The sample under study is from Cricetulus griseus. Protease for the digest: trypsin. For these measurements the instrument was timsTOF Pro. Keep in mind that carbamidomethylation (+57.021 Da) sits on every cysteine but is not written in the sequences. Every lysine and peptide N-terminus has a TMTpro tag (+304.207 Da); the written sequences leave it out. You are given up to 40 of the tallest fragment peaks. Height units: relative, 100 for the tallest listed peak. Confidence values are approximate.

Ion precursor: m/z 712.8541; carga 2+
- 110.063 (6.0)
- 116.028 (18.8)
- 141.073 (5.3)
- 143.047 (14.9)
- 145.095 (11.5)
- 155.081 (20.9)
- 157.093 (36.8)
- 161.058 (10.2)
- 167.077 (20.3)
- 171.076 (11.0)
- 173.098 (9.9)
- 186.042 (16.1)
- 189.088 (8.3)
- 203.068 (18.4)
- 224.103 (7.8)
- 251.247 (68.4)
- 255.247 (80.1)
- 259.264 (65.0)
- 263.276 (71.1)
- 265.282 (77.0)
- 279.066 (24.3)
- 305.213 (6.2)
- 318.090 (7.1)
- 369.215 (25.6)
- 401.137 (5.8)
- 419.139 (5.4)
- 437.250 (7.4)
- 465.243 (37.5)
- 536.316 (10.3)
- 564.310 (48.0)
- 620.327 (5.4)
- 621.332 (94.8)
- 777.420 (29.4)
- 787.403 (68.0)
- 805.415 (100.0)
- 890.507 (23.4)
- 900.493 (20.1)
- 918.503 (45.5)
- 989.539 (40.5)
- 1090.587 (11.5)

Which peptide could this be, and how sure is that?
CVGPSLATDNS (99%)

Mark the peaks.
internal GP = 155.081; y2-NH3 = 203.068; tag ion = 305.213; y3-NH3 = 318.090; y4-NH3 = 419.139; a1 = 437.250; b1 = 465.243; a2 = 536.316; b2 = 564.310; b3 = 621.332; a5 = 777.420; b5-H2O = 787.403; b5 = 805.415; a6 = 890.507; b6-H2O = 900.493; b6 = 918.503; b7 = 989.539; b8 = 1090.587

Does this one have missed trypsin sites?
The peptide contains none.

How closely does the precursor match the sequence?
Since the calculated m/z is 712.8542, the error works out to -0.1 ppm.

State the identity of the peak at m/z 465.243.
m/z 465.243 represents b1, namely the first residue (C), charge 1+.